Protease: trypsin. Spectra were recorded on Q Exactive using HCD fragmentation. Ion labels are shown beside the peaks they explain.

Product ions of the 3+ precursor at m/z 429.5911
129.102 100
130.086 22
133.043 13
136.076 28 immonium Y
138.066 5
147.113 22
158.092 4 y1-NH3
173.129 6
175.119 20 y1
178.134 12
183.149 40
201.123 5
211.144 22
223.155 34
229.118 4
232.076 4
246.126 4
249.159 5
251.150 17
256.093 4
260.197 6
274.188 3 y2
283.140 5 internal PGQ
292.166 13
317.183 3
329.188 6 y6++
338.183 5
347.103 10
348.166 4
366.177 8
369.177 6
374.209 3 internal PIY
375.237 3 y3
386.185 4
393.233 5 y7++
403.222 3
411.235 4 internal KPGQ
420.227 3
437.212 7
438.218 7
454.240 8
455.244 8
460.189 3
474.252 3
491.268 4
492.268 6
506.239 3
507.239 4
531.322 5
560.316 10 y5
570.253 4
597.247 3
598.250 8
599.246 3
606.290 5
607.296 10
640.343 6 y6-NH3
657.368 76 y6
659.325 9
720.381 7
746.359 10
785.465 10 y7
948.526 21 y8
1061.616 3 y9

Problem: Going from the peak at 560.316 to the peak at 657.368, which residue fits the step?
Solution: A residue mass of 97.053, that of proline (P), matches the observed gap of 97.052.

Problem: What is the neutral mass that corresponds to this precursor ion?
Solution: 1285.751 Da, from (m/z − 1.00728) × 3.

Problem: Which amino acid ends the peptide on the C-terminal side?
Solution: It is arginine (R).

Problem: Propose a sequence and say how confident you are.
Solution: KPIYKPGQTVR
Match confidence: firm, 99%

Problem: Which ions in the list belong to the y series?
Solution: y1, y2, y3, y5, y6, y7, y8 and y9.

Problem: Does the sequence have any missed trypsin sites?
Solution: No, none.

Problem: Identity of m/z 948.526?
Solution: The peak at m/z 948.526 comes from y8, that is, the last 8 residues (YKPGQTVR), charge 1+.

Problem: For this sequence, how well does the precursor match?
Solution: Theoretical m/z = 429.5908, thus error = +0.6 ppm.